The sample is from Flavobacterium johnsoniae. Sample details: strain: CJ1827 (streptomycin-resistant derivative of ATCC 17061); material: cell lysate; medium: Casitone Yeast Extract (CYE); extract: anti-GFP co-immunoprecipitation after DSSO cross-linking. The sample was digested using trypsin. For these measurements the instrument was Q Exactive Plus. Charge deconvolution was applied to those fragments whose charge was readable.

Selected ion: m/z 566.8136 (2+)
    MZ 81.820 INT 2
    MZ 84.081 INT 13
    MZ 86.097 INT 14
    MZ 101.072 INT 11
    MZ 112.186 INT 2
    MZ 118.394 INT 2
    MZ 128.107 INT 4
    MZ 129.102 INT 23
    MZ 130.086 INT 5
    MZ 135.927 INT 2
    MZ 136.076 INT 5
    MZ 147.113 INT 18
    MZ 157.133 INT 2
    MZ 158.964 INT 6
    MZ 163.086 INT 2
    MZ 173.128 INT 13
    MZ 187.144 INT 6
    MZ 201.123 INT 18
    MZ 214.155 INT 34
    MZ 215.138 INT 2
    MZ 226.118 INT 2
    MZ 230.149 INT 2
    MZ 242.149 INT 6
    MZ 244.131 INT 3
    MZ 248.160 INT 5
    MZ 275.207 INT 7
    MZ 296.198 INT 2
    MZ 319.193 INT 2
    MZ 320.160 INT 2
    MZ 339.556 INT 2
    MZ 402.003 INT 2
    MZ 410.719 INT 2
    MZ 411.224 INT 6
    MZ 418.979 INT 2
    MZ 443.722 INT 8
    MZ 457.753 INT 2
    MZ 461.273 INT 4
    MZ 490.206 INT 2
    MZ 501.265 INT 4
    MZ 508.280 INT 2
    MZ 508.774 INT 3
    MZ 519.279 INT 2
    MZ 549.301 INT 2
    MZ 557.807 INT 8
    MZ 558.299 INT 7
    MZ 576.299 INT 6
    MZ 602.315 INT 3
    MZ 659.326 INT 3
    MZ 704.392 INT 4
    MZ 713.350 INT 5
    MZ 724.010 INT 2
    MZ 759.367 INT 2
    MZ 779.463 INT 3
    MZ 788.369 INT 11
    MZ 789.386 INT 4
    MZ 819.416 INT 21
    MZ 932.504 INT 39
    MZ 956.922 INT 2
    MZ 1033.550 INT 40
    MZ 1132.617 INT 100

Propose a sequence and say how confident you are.
VTIDKDGEKK [99%]

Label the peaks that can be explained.
147.113 (y1), 275.207 (y2), 461.273 (y4), 576.299 (y5), 704.392 (y6), 819.416 (y7), 932.504 (y8), 1033.550 (y9), 201.123 (b2), 129.102 (y1-18), 130.086 (y1-17), 457.753 (y8-18(2+)), 508.280 (y9-18(2+)), 296.198 (b3-18), 411.224 (b4-18), 173.128 (a2), 557.807 (p-18(2+)), 558.299 (p-17(2+)), 1132.617 (p), 187.144 (int. TI-28), 215.138 (int. TI), 244.131 (int. DK), 84.081 (imm(K-17)), 86.097 (imm(L/I))

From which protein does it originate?
Carboxypeptidase regulatory-like domain-containing protein (SAMN05444388_104406, A0A1M5N398), residues 428 to 437 (shared; other genes: 1).

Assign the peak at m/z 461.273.
Peak at m/z 461.273, assigned y4: the last 4 residues (GEKK), charge 1+.

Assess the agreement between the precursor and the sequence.
m/z calculated: 566.8141. Resulting error: -0.8 ppm.